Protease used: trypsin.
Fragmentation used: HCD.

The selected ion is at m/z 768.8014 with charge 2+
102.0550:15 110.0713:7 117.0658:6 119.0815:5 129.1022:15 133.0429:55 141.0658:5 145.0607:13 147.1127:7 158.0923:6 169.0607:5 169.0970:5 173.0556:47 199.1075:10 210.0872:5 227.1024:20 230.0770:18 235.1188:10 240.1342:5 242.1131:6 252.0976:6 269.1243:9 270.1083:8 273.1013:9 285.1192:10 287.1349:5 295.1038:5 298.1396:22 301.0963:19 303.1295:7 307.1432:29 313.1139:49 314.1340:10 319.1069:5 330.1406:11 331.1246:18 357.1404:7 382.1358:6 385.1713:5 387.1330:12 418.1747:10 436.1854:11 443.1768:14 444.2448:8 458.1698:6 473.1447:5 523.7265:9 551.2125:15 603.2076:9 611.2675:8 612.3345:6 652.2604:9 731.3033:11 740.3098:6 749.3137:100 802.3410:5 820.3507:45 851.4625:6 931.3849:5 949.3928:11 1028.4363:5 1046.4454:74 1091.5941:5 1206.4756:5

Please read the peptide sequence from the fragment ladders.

The precursor sits at m/z 768.8014 with charge 2+, so the neutral mass is 1535.588 Da.

y series (read from the C-terminus; start 19.018, water plus a proton):
y1 147.1127: +128.0949 = K
y2 307.1432: +160.0305 = C(+57.02)
y3 436.1854: +129.0422 = E
y4 551.2125: +115.0271 = D
y5 652.2604: +101.0479 = T
y6 749.3137: +97.0533 = P
y7 820.3507: +71.0370 = A
y8 949.3928: +129.0421 = E
y9 1046.4454: +97.0526 = P
y10 1206.4756: +160.0302 = C(+57.02)
From the final y ion to the full peptide (MH+): 330.12 = a stretch that the mass alone does not identify

b-ion series, N-terminus onward, starting at 1.007 (a proton):
b? 173.0556: +172.0483 = a gap that could be D + G
b? 230.0770: +57.0214 = G
b? 331.1246: +101.0476 = T

Together the steps give (172.0483 Da)GTC(cam)PEAPTDEC(cam)K, with each open stretch written as its mass.

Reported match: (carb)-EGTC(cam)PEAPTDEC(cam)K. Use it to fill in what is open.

Gap 172.0483 -> (carb)-E (172.048)
Whole peptide: calculated 1535.587 Da, measured 1535.588.

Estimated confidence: 99%
Fragment annotation:
- immonium E, 102.0550
- y1-H2O, 129.1022
- immonium C(cam), 133.0429
- a1, 145.0607
- y1, 147.1127
- AP internal, 169.0970
- b1, 173.0556
- PT internal, 199.1075
- PE internal, 227.1024
- b2, 230.0770
- PEA internal, 298.1396
- GTC(cam)-H2O internal, 301.0963
- a3, 303.1295
- y2, 307.1432
- b3-H2O, 313.1139
- PTD internal, 314.1340
- GTC(cam) internal, 319.1069
- b3, 331.1246
- APTD internal, 385.1713
- C(cam)PE internal, 387.1330
- y3-H2O, 418.1747
- y3, 436.1854
- PTDE internal, 443.1768
- C(cam)PEA internal, 458.1698
- b4-H2O, 473.1447
- y9++, 523.7265
- y4, 551.2125
- PTDEC(cam) internal, 603.2076
- PEAPTD internal, 611.2675
- y5, 652.2604
- y6-H2O, 731.3033
- y6, 749.3137
- y7-H2O, 802.3410
- y7, 820.3507
- y8-H2O, 931.3849
- y8, 949.3928
- y9-H2O, 1028.4363
- y9, 1046.4454
- y10, 1206.4756